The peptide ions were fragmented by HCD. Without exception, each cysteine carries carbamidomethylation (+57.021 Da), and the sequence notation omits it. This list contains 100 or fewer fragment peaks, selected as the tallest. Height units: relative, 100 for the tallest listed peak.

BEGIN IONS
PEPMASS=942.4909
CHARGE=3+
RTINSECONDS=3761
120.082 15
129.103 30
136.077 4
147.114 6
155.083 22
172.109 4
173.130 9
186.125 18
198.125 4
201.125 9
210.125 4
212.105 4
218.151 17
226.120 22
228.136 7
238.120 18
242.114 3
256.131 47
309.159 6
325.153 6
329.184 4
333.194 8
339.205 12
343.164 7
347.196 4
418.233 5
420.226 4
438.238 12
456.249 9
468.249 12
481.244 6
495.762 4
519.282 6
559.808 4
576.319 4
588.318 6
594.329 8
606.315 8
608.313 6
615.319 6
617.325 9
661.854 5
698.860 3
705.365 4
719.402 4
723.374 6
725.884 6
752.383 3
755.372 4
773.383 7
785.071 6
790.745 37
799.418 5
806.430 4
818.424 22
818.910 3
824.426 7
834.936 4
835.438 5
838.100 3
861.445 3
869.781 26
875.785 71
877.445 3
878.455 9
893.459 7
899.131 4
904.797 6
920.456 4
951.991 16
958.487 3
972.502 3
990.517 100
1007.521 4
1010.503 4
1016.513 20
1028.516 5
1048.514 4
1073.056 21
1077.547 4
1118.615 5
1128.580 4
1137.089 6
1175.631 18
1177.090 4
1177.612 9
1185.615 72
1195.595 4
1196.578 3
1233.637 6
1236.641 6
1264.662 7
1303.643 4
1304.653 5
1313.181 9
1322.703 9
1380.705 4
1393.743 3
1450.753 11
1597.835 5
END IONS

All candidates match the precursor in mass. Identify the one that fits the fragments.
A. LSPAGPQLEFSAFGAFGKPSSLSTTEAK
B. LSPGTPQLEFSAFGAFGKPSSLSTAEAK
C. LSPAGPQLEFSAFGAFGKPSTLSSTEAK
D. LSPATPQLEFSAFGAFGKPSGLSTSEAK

It is B, LSPGTPQLEFSAFGAFGKPSSLSTAEAK. The b and y ions that match come to 9 for A, 34 for B, 9 for C and 7 for D.

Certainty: near certain
Matched peaks: immonium F (120.082) | y1-H2O (129.103) | y1 (147.114) | int. PG (155.083) | a2 (173.130) | int. GK (186.125) | int. PQ-CO (198.125) | b2 (201.125) | y2 (218.151) | int. PQ (226.120) | int. PGT-H2O (238.120) | int. SPG (242.114) | int. PGT (256.131) | y3-H2O (329.184) | int. FGK (333.194) | int. PQL (339.205) | int. SPGT (343.164) | y3 (347.196) | y4 (418.233) | b5-H2O (438.238) | b5 (456.249) | int. PQLE (468.249) | int. PGTPQ (481.244) | y10 2+ (495.762) | y5 (519.282) | y11 2+ (559.808) | y12 2+ (588.318) | int. PGTPQL (594.329) | y6 (606.315) | int. PQLEF (615.319) | y13 2+ (661.854) | y7 (719.402) | y15 2+ (725.884) | y16 2+ (799.418) | y8 (806.430) | y17 2+ (834.936) | y17 2+ isotope (835.438) | y26 3+ (875.785) | y18 2+ (878.455) | y9 (893.459) | y27 3+ (904.797) | y19 2+ (951.991) | b19-NH3 2+ (958.487) | y10-H2O (972.502) | y10 (990.517) | y20-H2O 2+ (1007.521) | y20 2+ (1016.513) | y21 2+ (1073.056) | y11 (1118.615) | y22-NH3 2+ (1128.580) | y22 2+ (1137.089) | y12 (1175.631) | y23-NH3 2+ (1177.090) | y23 2+ (1185.615) | y25 2+ (1264.662) | b26 2+ (1304.653) | y26 2+ (1313.181) | y13 (1322.703) | y14 (1393.743) | y15 (1450.753) | y16 (1597.835)